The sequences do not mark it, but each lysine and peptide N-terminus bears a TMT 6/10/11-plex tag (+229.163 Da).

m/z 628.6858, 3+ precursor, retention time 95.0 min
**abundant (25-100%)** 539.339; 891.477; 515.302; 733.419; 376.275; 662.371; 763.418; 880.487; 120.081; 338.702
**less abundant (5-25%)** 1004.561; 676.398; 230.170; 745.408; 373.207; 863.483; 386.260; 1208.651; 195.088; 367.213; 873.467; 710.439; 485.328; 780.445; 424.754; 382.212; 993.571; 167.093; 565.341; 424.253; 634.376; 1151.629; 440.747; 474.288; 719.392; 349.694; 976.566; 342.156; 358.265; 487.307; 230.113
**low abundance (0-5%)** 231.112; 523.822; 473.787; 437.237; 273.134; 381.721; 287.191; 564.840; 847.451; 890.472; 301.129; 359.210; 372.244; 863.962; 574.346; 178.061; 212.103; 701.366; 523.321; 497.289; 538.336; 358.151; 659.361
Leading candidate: GVEFTQLFGHYK [secure, 99%]
Mods: only the fixed ones
Formula: C84[13C]8H136N18[15N]2O22
Calculated mass: 1883.0347 Da
Precursor error: +0.5 ppm
Explained intensity: 82%
Bonds covered: 11 of 11
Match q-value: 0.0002
Protein match: AP-1 complex subunit gamma (AP-1gamma, Q7KVR8)
Taxon: Drosophila melanogaster
Matched peaks: immonium F = 120.081, internal GH-CO = 167.093, internal GH = 195.088, internal TQ-H2O = 212.103, internal TQ = 230.113, cleaved tag = 230.170, internal HY-CO = 273.134, b1 = 287.191, internal HY = 301.129, y3^2+ = 338.702, internal FGH = 342.156, internal GHY = 358.151, a2 = 358.265, y4^2+ = 367.213, y1 = 376.275, b2 = 386.260, y5^2+ = 440.747, a3 = 487.307, y6^2+ = 497.289, b3 = 515.302, y2 = 539.339, a4 = 634.376, b4 = 662.371, y3 = 676.398, y4 = 733.419, b5-H2O = 745.408, b5 = 763.418, a6 = 863.483, b6-H2O = 873.467, y5 = 880.487, b6 = 891.477, a7 = 976.566, y6 = 993.571, b7 = 1004.561, b8 = 1151.629, b9 = 1208.651

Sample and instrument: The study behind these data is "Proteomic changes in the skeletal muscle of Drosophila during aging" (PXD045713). The origin of the sample is Drosophila melanogaster. Experimental condition: run type: fraction series; strain: w1118; material: thorax (skeletal muscle), male; mixed conditions: age 1 week and 8 weeks; fraction: 10. Proteolytic enzyme: trypsin. Spectra were recorded on Orbitrap Fusion using HCD fragmentation.